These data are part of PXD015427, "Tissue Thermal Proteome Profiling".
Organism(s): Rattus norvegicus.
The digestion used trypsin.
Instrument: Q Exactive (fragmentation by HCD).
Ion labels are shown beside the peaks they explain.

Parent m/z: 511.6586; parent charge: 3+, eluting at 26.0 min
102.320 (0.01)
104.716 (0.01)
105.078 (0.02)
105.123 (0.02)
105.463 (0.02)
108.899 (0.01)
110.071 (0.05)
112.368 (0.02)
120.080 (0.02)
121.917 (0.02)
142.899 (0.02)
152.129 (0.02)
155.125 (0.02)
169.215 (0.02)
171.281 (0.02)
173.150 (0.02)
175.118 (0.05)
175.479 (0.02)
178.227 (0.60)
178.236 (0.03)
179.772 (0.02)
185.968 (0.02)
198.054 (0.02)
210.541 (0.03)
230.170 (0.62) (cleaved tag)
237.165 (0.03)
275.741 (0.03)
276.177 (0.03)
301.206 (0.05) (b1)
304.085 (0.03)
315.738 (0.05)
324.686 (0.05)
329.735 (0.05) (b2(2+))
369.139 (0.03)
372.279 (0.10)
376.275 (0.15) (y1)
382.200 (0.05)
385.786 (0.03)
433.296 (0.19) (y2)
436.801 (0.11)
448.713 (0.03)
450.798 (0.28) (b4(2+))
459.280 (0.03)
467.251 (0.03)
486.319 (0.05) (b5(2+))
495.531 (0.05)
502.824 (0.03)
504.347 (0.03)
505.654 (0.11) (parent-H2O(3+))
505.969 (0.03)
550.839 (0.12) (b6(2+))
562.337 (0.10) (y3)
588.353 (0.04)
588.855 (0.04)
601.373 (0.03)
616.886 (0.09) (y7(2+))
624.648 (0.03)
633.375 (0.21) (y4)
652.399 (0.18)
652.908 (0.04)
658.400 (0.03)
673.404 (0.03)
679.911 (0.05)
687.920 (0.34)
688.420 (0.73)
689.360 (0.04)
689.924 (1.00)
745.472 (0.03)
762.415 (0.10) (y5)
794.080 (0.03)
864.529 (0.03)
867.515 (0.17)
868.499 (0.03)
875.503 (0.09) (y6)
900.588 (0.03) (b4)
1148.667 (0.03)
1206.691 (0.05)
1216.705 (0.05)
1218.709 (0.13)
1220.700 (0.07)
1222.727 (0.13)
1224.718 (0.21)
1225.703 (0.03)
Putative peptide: [TMT6plex]-AK[TMT6plex]LEAEGK[TMT6plex]
Match confidence: 0.99
Modified residues: a TMT 6/10/11-plex tag on the N-terminus, a TMT 6/10/11-plex tag on K2 and a TMT 6/10/11-plex tag on K8 | Molecular formula: C60[13C]12H124N13[15N]3O19 | Theoretical neutral mass: 1531.9542 Da | Precursor error: -0.2 ppm | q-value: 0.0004 | Protein: Nuclear transcription factor Y subunit alpha (Nfya, P18576) | Taxon: Rattus norvegicus